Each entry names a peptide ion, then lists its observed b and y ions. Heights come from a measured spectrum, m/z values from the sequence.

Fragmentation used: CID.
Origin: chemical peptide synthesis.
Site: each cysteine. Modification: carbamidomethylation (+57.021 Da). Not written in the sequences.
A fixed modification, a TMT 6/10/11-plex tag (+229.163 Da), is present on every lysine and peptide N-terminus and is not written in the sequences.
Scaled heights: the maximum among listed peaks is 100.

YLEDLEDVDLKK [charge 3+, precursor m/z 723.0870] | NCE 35
423.812 100 (y3 2+)
530.860 92 (y5 2+)
709.437 35 (y8 2+)
1107.541 31 (b7)
750.387 25 (b4)
1321.636 23 (b9)
588.374 15 (y6 2+)
888.014 15 (y11 2+)
766.950 12 (y9 2+)
896.493 11 (b11 2+)
376.276 10 (y1)
831.472 10 (y10 2+)
481.326 8 (y4 2+)
635.360 8 (b3)
393.234 7 (b1)
652.895 7 (y7 2+)
846.618 6 (y3)
992.514 6 (b6)
506.318 5 (b2)
961.645 5 (y4)
863.471 4 (b5)
367.270 3 (y2 2+)
733.534 3 (y2)
1060.713 2 (y5)
1206.609 2 (b8)

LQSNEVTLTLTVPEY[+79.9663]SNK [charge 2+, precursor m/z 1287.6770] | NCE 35
1046.476 100 (y6)
1246.592 20 (y8)
900.499 19 (b6)
1114.631 18 (b8)
1145.544 15 (y7)
1215.678 15 (b9)
1429.810 13 (b11)
801.430 12 (b5)
1328.762 12 (b10)
1460.724 12 (y10)
1001.547 11 (b7)
949.423 8 (y5)
1359.676 7 (y9)
1528.878 6 (b12)
1674.855 6 (y12)
820.380 5 (y4)
1116.554 4 (y17 2+)
1573.808 4 (y11)
376.276 3 (y1)
577.351 3 (y3)
672.388 3 (b4)
1773.924 3 (y13)
471.313 2 (b2)
490.319 2 (y2)
558.345 2 (b3)
951.987 2 (y14 2+)
1052.524 2 (y16 2+)
887.466 1 (y13 2+)
1009.008 1 (y15 2+)
1754.974 1 (b14)

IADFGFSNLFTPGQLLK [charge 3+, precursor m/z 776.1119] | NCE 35
884.577 100 (y6)
442.792 65 (y6 2+)
489.360 53 (y2)
376.276 37 (y1)
985.624 37 (y7)
493.316 30 (y7 2+)
602.444 30 (y3)
1442.752 28 (b11)
787.524 16 (y5)
1341.704 16 (b10)
1132.693 15 (y8)
1194.636 14 (b9)
566.850 11 (y8 2+)
733.408 11 (b5)
967.509 11 (b7)
1081.552 11 (b8)
880.477 9 (b6)
730.502 7 (y4)
529.318 5 (b3)
676.387 4 (b4)
723.930 4 (y11 2+)
957.022 4 (y15 2+)
623.392 3 (y9 2+)
680.414 3 (y10 2+)
343.254 2 (b1)
414.291 2 (b2)
797.464 2 (y12 2+)
365.755 1 (y4 2+)
992.541 1 (y16 2+)

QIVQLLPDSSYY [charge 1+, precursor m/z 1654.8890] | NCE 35
924.608 100 (b6)
811.524 56 (b5)
698.440 36 (b4)
1136.688 23 (b8)
1473.815 13 (b11)
570.381 12 (b3)
1310.752 8 (b10)
1223.720 6 (b9)
731.288 4 (y6)
471.313 3 (b2)
844.372 2 (y7)
1085.515 1 (y9)

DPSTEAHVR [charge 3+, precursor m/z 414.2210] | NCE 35
448.733 100 (y8 2+)
345.197 80 (b1)
482.283 52 (y4)
241.645 39 (y4 2+)
484.238 39 (b7 2+)
356.690 26 (y6 2+)
274.187 25 (y2)
529.282 22 (b3)
611.326 21 (y5)
759.372 21 (b5)
175.119 20 (y1)
206.127 19 (y3 2+)
306.167 18 (y5 2+)
630.330 16 (b4)
712.374 10 (y6)
400.206 9 (y7 2+)
533.772 9 (b8 2+)
830.409 9 (b6)
442.250 6 (b2)
799.406 4 (y7)
411.246 2 (y3)

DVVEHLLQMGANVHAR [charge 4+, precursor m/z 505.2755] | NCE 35
405.221 100 (b5 2+)
461.763 53 (b6 2+)
383.215 46 (y3)
582.335 39 (b8 2+)
676.366 37 (b10 2+)
482.283 32 (y4)
449.575 27 (y12 3+)
605.330 25 (y11 2+)
672.377 25 (b4)
548.788 24 (y10 2+)
444.266 22 (b2)
492.246 22 (y9 2+)
711.884 22 (b11 2+)
596.326 20 (y5)
768.906 19 (b12 2+)
518.305 17 (b7 2+)
673.859 15 (y12 2+)
175.119 14 (y1)
724.385 14 (y7)
855.425 14 (y8)
428.216 12 (y8 2+)
558.635 12 (y15 3+)
246.156 10 (y2)
543.334 10 (b3)
591.649 10 (b14 3+)
647.855 10 (b9 2+)
667.363 10 (y6)
242.133 7 (y7 3+)
298.667 7 (y5 2+)
334.185 7 (y6 2+)
345.197 7 (b1)
362.696 7 (y7 2+)
809.435 7 (b5)
818.440 7 (b13 2+)
192.111 5 (y3 2+)
366.194 5 (y10 3+)
525.612 5 (y14 3+)
615.328 5 (b15 3+)
738.380 5 (y13 2+)
241.645 3 (y4 2+)
199.447 2 (y5 3+)
922.520 2 (b6)

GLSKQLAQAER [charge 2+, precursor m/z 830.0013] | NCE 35
1484.884 100 (b10)
742.945 86 (b10 2+)
642.906 66 (b8 2+)
678.424 52 (b9 2+)
687.378 35 (y6)
815.437 32 (y7)
574.294 27 (y5)
1085.708 27 (b6)
1156.745 26 (b7)
578.876 23 (b7 2+)
972.624 22 (b5)
1259.727 22 (y9)
1284.804 22 (b8)
543.358 18 (b6 2+)
844.566 16 (b4)
400.276 14 (b2)
487.308 14 (b3)
630.367 14 (y9 2+)
375.199 13 (y3)
1172.695 13 (y8)
1355.841 13 (b9)
287.192 12 (b1)
503.257 10 (y4)
586.851 10 (y8 2+)
486.816 8 (b5 2+)
1372.811 8 (y10)
304.162 5 (y2)
408.222 1 (y7 2+)

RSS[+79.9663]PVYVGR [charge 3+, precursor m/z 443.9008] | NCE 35
690.393 100 (y6)
320.654 42 (b3 2+)
345.700 37 (y6 2+)
494.272 36 (y4)
418.715 15 (b5 2+)
500.247 9 (b6 2+)
193.639 8 (b1 2+)
331.209 8 (y3)
237.155 6 (b2 2+)
593.341 4 (y5)
232.140 3 (y2)
549.781 3 (b7 2+)
578.292 3 (b8 2+)
640.302 3 (b3)
175.119 2 (y1)
247.640 2 (y4 2+)
297.174 1 (y5 2+)
386.271 1 (b1)
429.199 1 (y7 2+)

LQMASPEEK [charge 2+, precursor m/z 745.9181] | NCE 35
731.414 100 (y4)
673.390 72 (b4)
760.422 54 (b5)
471.313 54 (b2)
818.446 53 (y5)
889.483 52 (y6)
1020.523 52 (y7)
602.353 49 (b3)
1115.560 45 (b8)
1148.582 40 (y8)
505.318 38 (y2)
376.276 38 (y1)
343.254 34 (b1)
986.518 28 (b7)
574.795 9 (y8 2+)
634.361 7 (y3)
857.475 3 (b6)
510.765 1 (y7 2+)

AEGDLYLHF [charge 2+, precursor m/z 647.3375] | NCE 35
991.530 100 (b7)
564.798 63 (b8 2+)
878.446 34 (b6)
303.145 24 (y2)
602.298 21 (b4)
692.377 11 (y5)
715.382 11 (b5)
416.229 4 (y3)
430.250 2 (b2)
579.293 2 (y4)
993.468 2 (y8)
301.207 1 (b1)
864.425 1 (y7)

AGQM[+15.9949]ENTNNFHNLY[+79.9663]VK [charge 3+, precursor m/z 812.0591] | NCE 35
779.884 100 (y10 2+)
945.501 25 (y5)
718.374 18 (y3)
745.338 17 (b11 2+)
831.458 17 (y4)
376.276 16 (y1)
762.365 16 (b5)
858.902 13 (b13 2+)
802.360 12 (b12 2+)
475.344 10 (y2)
541.784 10 (y6 2+)
980.417 10 (b14 2+)
1352.610 10 (b10)
615.318 7 (y7 2+)
1082.560 7 (y6)
729.361 6 (y9 2+)
1091.499 6 (b8)
672.339 5 (y8 2+)
1205.542 5 (b9)
876.408 3 (b6)
977.456 3 (b7)
1029.951 3 (b15 2+)
1067.485 3 (y15 2+)
358.229 2 (b2)
473.254 2 (y5 2+)
486.287 2 (b3)
633.323 2 (b4)
836.906 2 (y11 2+)
901.427 2 (y12 2+)
301.207 1 (b1)
359.691 1 (y3 2+)
416.233 1 (y4 2+)
974.945 1 (y13 2+)
1038.974 1 (y14 2+)

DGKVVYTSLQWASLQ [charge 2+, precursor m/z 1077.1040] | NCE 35
904.011 100 (b12 2+)
775.453 93 (b10 2+)
868.493 56 (b11 2+)
947.527 34 (b13 2+)
957.613 16 (b5)
1549.899 16 (b10)
711.424 12 (b9 2+)
1120.677 10 (b6)
1421.840 10 (b9)
654.882 8 (b8 2+)
1004.069 8 (b14 2+)
345.197 7 (b1)
858.545 7 (b4)
1221.724 7 (b7)
1809.011 7 (y14)
1308.756 5 (b8)
611.366 4 (b7 2+)
759.477 4 (b3)
604.309 3 (y5)
732.367 3 (y6)
1735.978 3 (b11)
845.452 2 (y7)
1807.015 2 (b12)
932.484 1 (y8)
1196.595 1 (y10)